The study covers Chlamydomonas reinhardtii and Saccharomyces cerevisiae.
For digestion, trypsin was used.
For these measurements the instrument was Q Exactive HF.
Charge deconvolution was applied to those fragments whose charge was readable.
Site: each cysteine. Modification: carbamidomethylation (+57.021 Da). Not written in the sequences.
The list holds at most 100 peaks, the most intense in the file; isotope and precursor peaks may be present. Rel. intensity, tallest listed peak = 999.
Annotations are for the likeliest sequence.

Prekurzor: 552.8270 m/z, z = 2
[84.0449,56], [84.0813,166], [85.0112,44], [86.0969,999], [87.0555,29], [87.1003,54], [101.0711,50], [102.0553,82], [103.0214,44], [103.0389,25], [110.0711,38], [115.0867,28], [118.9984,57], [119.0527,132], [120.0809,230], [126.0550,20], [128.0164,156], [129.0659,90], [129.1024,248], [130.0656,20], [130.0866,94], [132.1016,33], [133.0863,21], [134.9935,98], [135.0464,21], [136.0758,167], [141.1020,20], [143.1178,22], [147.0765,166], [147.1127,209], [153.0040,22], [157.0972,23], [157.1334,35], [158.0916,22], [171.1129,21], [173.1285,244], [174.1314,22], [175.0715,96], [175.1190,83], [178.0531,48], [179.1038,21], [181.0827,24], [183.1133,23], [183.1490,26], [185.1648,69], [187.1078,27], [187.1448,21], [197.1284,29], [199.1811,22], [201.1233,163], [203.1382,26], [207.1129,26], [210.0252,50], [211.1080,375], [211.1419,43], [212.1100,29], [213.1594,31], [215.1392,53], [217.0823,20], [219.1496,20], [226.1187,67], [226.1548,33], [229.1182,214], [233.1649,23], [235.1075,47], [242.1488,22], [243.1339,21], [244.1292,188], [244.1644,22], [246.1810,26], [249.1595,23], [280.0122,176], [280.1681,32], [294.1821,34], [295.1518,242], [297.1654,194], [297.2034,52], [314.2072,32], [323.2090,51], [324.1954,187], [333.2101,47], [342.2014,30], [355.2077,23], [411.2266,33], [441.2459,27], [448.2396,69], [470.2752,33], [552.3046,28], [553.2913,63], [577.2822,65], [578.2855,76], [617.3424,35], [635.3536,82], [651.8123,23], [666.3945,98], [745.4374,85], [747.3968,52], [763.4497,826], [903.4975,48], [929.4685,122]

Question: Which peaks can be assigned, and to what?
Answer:
86.10: immonium L/I
763.45: y6
211.11: b2-H2O
129.10: y1-H2O
120.08: immonium F
229.12: b2
147.11: y1
324.20: b3-H2O
84.08: immonium K-NH3
201.12: a2
666.39: y5
130.09: y1-NH3
102.06: a1
185.16: internal VI-CO
87.10: immonium L/I iso1
323.21: internal PPK
211.14: internal IP
617.34: internal PPKFF
294.18: y2
470.28: internal PPKF
226.15: internal PK
314.21: a3
213.16: internal VI
342.20: b3
212.11: b2-H2O iso1
441.25: y3
183.15: internal IP-CO

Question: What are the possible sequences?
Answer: (ac)-SVIPPKFFK (99%)